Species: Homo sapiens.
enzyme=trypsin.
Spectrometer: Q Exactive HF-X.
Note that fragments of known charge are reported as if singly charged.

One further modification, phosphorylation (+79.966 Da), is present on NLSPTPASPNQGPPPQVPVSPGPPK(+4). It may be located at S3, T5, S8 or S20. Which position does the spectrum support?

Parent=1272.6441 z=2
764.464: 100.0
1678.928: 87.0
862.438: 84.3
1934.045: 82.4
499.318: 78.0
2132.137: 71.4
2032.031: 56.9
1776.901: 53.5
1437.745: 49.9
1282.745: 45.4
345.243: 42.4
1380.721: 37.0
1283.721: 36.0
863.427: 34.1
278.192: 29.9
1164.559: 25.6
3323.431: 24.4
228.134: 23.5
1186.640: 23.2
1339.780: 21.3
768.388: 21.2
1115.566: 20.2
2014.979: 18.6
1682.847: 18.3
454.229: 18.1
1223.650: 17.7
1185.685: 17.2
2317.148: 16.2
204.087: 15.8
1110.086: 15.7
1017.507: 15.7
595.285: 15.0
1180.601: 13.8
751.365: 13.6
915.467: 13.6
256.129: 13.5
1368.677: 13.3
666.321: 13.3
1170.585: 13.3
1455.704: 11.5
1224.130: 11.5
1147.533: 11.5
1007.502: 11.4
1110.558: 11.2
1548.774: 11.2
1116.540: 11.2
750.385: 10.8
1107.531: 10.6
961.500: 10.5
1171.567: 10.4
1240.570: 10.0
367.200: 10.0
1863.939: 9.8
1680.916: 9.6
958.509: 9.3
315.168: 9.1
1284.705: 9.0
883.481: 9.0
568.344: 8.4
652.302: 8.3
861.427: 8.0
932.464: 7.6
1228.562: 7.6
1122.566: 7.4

S20 fits y8+ at 862.438, y14+ at 1437.745 and y17+ at 1776.901; the alternative, S8, fails to. Localization to S20 is in line with y8+ at 862.438, y17+ at 1776.901 and y20+ at 2032.031; localization to T5 is not. It is S20, and not S3, that fits y8+ at 862.438, y17+ at 1776.901 and y20+ at 2032.031. The site of modification is S20; the peptide is NLSPTPASPNQGPPPQVPVS(ph)PGPPK(+4).

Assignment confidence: very strong
Fragment ions:
- 228.134: b2+
- 256.129: internal PAS
- 315.168: b3+
- 345.243: y3+
- 367.200: internal PTPA
- 454.229: internal PTPAS
- 499.318: y5+
- 568.344: y6-H3PO4+
- 595.285: internal PASPNQ
- 666.321: y6+
- 750.385: b8-H2O+
- 751.365: b8-NH3+
- 764.464: y8-H3PO4+
- 768.388: b8+
- 862.438: y8+
- 883.481: y18-H3PO4++
- 932.464: y18++
- 961.500: y9+
- 1007.502: y20-H2O++
- 1107.531: b11+
- 1110.086: y23-H3PO4++
- 1115.566: y22++
- 1147.533: b12-NH3+
- 1164.559: b12+
- 1185.685: y12-H3PO4+
- 1223.650: prec-H3PO4++
- 1282.745: y13-H3PO4+
- 1339.780: y14-H3PO4+
- 1380.721: y13+
- 1437.745: y14+
- 1455.704: b15+
- 1548.774: y15-NH3+
- 1678.928: y17-H3PO4+
- 1682.847: b17+
- 1776.901: y17+
- 1863.939: y18+
- 1934.045: y20-H3PO4+
- 2014.979: y20-NH3+
- 2032.031: y20+
- 2132.137: y22-H3PO4+
- 2317.148: y23+